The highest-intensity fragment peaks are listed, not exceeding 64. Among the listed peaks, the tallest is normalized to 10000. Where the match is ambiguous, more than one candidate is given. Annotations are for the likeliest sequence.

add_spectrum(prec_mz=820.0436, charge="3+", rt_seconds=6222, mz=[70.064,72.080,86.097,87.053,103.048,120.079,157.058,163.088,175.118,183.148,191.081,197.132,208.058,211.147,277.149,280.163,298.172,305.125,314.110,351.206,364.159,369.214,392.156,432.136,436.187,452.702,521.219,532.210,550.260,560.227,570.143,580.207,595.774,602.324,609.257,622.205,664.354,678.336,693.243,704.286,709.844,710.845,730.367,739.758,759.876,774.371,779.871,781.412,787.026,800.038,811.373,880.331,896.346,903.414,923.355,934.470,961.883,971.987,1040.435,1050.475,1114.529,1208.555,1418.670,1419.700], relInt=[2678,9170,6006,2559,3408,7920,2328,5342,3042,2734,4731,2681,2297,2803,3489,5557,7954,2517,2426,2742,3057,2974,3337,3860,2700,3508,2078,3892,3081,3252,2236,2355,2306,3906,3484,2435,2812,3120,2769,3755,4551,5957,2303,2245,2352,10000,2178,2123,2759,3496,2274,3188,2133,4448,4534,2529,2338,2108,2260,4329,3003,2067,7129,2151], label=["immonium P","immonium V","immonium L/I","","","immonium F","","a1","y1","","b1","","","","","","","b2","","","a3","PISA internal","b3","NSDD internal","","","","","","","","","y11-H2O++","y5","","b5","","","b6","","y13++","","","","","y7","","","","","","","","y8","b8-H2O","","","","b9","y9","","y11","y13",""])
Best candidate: [Carbamyl]-FNSDDATFVPISAFEGDNIAER 90%
Modified residues: carbamylation on the N-terminus; Elemental formula: C107H156N28O39; Precursor error: +0.2 ppm; Matched intensity: 47%; Taxon: Haloferax mediterranei; Neutral mass: 2457.109 Da; Residues whose order the peaks leave open: T7-V9, P10-I11, S12-A13, G16-D17, N18-E21

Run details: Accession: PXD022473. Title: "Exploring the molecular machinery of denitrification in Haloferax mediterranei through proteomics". The biological source of the sample is Haloferax mediterranei ATCC 33500. Sample details: strain: R-4 (ATCC 33500); material: membrane fraction (detergent micelles); genotype: wild type; treatment: anaerobic with 50 mM nitrate (denitrifying); time: 6 days anaerobic incubation; medium: 20% salt water with 0.5% yeast extract; extract: Triton X-100 solubilised membrane proteins; method: reversed-phase peptide LC, positive ESI QTOF, Auto MS/MS. Enzyme used for proteolysis: trypsin. The experiment used CID for fragmentation.